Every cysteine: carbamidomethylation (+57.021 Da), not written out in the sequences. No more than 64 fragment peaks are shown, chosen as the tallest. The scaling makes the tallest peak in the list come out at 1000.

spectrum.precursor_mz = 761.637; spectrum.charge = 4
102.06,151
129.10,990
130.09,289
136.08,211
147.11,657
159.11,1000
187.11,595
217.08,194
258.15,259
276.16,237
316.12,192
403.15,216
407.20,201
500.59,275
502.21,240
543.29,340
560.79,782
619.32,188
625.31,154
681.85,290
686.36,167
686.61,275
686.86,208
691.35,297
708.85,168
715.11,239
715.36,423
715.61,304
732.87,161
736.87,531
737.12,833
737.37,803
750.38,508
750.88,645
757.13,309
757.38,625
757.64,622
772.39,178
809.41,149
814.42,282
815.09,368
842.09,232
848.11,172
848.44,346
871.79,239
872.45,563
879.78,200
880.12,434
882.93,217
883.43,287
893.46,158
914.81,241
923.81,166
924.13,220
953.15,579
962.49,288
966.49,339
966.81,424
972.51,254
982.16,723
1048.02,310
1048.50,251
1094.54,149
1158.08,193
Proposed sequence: VSDEAVKKDSELDKHLESRVEEIMEK (prob. 0.99)
Calculated monoisotopic mass: 3042.5179 Da
Share of listed intensity explained: 86%
Precursor neutral mass: 3042.519 Da
Labelled peaks:
imm E 102.06
y1-H2O 129.10
y1-NH3 130.09
y1 147.11
a2 159.11
b2 187.11
int SE 217.08
y2-H2O 258.15
y2 276.16
int DEA 316.12
int SDEA 403.15
y3 407.20
y12³⁺ 500.59
b5 502.21
y13³⁺ 543.29
y9²⁺ 560.79
y15³⁺ 619.32
y10²⁺ 625.31
y11²⁺ 681.85
y23⁴⁺ 686.36
y23⁴⁺ iso1 686.61
y23⁴⁺ iso2 686.86
y17³⁺ 691.35
b13²⁺ 708.85
y24⁴⁺ 715.11
y24⁴⁺ iso1 715.36
y24⁴⁺ iso2 715.61
y25⁴⁺ 736.87
y25⁴⁺ iso1 737.12
y25⁴⁺ iso2 737.37
y12²⁺ 750.38
y12²⁺ iso1 750.88
precursor-H2O⁴⁺ 757.13
precursor-NH3⁴⁺ 757.38
precursor-NH3⁴⁺ iso1 757.64
y19³⁺ 772.39
y13²⁺ 814.42
y20³⁺ 815.09
b22³⁺ 842.09
y21³⁺ 848.11
y21³⁺ iso1 848.44
y22³⁺ 871.79
b23³⁺ 879.78
b23³⁺ iso1 880.12
y23³⁺ 914.81
y24³⁺ 953.15
b17²⁺ 962.49
b25³⁺ 966.49
b9 972.51
y25³⁺ 982.16
y19²⁺ 1158.08

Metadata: Sample source (organism): Homo sapiens. The study tests whether the deubiquitinase OTUB1 is hydroxylated by the asparagine hydroxylase FIH on N22, and how this affects its interactions and cellular metabolism. FLAG-tagged OTUB1 was immunoprecipitated from HEK293 cells after FIH knockdown or non-targeting siRNA, and in a second experiment wild-type versus N22A OTUB1 interactomes were compared against empty-vector controls. The sample: strain: HEK293; material: cells; extract: anti-FLAG immunoprecipitate. Digestion of the proteins employed trypsin. Which fragmentation method? HCD.